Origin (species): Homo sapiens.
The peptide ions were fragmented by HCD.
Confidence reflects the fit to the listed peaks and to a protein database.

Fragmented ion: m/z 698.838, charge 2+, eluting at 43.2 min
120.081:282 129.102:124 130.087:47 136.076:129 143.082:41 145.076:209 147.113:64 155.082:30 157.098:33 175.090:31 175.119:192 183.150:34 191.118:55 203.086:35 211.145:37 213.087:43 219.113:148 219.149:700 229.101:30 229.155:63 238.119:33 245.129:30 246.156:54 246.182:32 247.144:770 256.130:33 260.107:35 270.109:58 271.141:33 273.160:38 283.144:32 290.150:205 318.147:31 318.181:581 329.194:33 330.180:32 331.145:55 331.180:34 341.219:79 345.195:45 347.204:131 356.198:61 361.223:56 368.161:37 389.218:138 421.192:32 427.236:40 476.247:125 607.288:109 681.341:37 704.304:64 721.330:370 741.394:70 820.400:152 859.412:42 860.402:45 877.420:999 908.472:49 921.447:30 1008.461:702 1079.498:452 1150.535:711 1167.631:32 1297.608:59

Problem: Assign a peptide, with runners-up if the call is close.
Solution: VFAAMGVNMETAR 99%

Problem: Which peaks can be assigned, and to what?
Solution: {"120.08": "F immonium", "129.10": "int(GV-28)", "143.08": "int(AA)", "157.10": "int(GV)", "175.09": "int(AM-28)", "175.12": "y1", "191.12": "int(FA-28)", "203.09": "int(AM)", "219.11": "int(FA)", "219.15": "a2", "246.16": "y2", "247.14": "b2", "260.11": "int(AMG)", "271.14": "int(GVN)", "290.15": "int(FAA)", "318.18": "b3", "329.19": "y3-18", "330.18": "y3-17", "331.15": "int(AAMG)", "347.20": "y3", "361.22": "a4", "389.22": "b4", "421.19": "int(FAAM)", "476.25": "y4", "607.29": "y5", "704.30": "y6-17", "721.33": "y6", "820.40": "y7", "859.41": "y8-18", "860.40": "y8-17", "877.42": "y8", "1008.46": "y9", "1079.50": "y10", "1150.54": "y11", "1297.61": "y12"}